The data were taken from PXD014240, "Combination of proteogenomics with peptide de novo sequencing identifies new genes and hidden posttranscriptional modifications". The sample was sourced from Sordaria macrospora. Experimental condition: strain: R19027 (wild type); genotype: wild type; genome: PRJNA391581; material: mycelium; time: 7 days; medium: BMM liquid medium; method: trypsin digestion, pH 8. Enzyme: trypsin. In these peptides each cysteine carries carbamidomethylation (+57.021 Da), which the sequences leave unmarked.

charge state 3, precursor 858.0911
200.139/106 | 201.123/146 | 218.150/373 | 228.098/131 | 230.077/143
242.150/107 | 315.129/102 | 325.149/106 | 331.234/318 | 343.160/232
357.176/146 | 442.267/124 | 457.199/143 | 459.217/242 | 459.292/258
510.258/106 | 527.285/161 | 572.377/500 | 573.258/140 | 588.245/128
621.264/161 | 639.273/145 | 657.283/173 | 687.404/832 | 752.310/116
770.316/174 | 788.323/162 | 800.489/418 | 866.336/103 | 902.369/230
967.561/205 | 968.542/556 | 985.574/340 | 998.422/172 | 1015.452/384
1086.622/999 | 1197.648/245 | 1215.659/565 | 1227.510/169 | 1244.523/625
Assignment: ASSSAN(-nh3)GVMNINDLETQGIDLQIAK
Reliability: favoured
Next best: none in contention
Precursor neutral mass: 2571.251 Da
Annotation:
y2-H2O: 200.14
y2-NH3: 201.12
y2: 218.15
b3-H2O: 228.10
int. ND: 230.08
int. LQ: 242.15
b4-H2O: 315.13
int. AN(-nh3)GV: 325.15
y3: 331.23
int. IND: 343.16
int. DLQ: 357.18
y4-NH3: 442.27
y4: 459.29
y5: 572.38
b8-H2O: 639.27
b8: 657.28
y6: 687.40
b9-H2O: 770.32
b9: 788.32
y7: 800.49
b10: 902.37
y9-H2O: 967.56
y9-NH3: 968.54
y9: 985.57
b11-NH3: 998.42
b11: 1015.45
y10: 1086.62
y11-H2O: 1197.65
y11: 1215.66
b13: 1244.52